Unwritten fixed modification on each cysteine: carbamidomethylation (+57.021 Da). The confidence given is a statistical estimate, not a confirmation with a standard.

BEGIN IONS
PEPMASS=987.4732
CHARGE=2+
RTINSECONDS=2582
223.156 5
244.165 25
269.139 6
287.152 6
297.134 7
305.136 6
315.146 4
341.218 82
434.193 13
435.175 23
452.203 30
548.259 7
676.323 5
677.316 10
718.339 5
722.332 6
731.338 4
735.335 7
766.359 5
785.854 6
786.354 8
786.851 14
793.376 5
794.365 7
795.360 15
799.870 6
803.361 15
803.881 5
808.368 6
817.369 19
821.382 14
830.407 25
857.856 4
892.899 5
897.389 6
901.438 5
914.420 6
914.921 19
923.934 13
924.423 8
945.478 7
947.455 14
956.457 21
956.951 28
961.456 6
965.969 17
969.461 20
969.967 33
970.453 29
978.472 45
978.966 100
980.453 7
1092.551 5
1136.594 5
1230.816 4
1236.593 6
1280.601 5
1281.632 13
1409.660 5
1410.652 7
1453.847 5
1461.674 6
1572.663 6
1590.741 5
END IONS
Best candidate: QWHLEGSFPVLATEPPK and a calcium ion in place of two protons (+37.947 Da), position not fixed by the fragments
Est. probability: 90%
Organism: Homo sapiens
Measured neutral mass: 1972.932 Da
Peak annotations: 244.165 y2, 341.218 y3, 793.376 y7, 1409.660 y13, 830.407 y15++, 315.146 b2, 452.203 b3, 817.369 b14++, 914.420 b16++, 297.134 b2-H2O, 434.193 b3-H2O, 435.175 b3-NH3, 548.259 b4-NH3, 676.323 b5-H2O, 808.368 b14-H2O++, 287.152 a2, 978.472 precursor-H2O++, 978.966 precursor-NH3++, 1410.652 y13 iso1

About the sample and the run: Organism of origin: Homo sapiens. Sample details: material: lens fiber cells; extract: urea-insoluble fraction. Peptides were generated by digestion with trypsin. Mass spectrometer Q Exactive, fragmentation HCD.